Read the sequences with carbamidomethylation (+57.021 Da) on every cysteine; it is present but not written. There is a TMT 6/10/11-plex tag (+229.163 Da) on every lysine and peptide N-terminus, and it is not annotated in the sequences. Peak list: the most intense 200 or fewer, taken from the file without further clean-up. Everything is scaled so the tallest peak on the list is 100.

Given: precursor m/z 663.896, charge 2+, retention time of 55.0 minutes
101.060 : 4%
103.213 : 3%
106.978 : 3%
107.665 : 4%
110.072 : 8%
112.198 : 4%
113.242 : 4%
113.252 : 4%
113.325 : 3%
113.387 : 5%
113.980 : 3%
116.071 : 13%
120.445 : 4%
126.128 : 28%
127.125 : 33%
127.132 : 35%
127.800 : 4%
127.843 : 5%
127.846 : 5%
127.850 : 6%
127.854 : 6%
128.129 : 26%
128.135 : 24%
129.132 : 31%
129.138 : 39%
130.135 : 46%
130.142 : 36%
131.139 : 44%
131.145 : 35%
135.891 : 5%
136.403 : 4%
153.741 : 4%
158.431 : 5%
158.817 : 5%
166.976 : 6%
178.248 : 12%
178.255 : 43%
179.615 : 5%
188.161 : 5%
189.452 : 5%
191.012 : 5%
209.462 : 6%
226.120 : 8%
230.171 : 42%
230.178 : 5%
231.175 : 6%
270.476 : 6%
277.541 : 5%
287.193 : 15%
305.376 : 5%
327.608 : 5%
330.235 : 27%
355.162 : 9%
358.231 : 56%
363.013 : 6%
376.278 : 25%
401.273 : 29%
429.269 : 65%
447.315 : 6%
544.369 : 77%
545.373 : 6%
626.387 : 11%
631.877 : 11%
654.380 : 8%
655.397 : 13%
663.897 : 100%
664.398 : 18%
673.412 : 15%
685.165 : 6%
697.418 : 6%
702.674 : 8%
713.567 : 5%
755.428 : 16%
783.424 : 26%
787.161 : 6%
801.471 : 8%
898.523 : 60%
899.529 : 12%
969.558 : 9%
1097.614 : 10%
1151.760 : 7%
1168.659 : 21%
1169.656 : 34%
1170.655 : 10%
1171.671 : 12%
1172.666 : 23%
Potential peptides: {"GAAPQEPAK": "99%"}
Elemental formula: C53[13C]8H101N13[15N]2O17
Intensity explained: 73%
Backbone bonds with an ion: 8 of 8
Species: Desulfitobacterium hafniense
Observed mass: 1325.777 Da
Interpreted peaks: 663.90 is precursor++; 544.37 is y3+; 429.27 is b3+; 898.52 is y6+; 358.23 is b2+; 130.14 is reporter; 131.14 is reporter; 230.17 is whole tag; 129.14 is reporter; 130.14 is reporter; 127.13 is reporter; 131.15 is reporter; 127.13 is reporter; 129.13 is reporter; 401.27 is a3+; 126.13 is reporter; 330.24 is a2+; 128.13 is reporter; 783.42 is b6+; 376.28 is y1+; 128.14 is reporter; 664.40 is precursor++ 13C; 755.43 is a6+; 287.19 is b1+; 673.41 is y4+; 655.40 is y4-H2O+; 899.53 is y6+ 13C; 626.39 is a5+; 969.56 is y7+; 355.16 is int. PQE; 226.12 is int. PQ; 654.38 is b5+; 801.47 is y5+; 447.32 is y2+; 545.37 is y3+ 13C; 231.18 is whole tag 13C

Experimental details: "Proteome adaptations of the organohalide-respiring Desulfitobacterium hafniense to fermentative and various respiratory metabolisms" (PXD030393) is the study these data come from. The origin of the sample is Desulfitobacterium hafniense DCB-2. Experimental condition: strain: DCB-2; material: cells; extract: OFF-Gel peptide fraction; fraction: 04. The protein sample was treated with trypsin for digestion. Spectra were acquired by HCD fragmentation; the instrument was Orbitrap Fusion Lumos.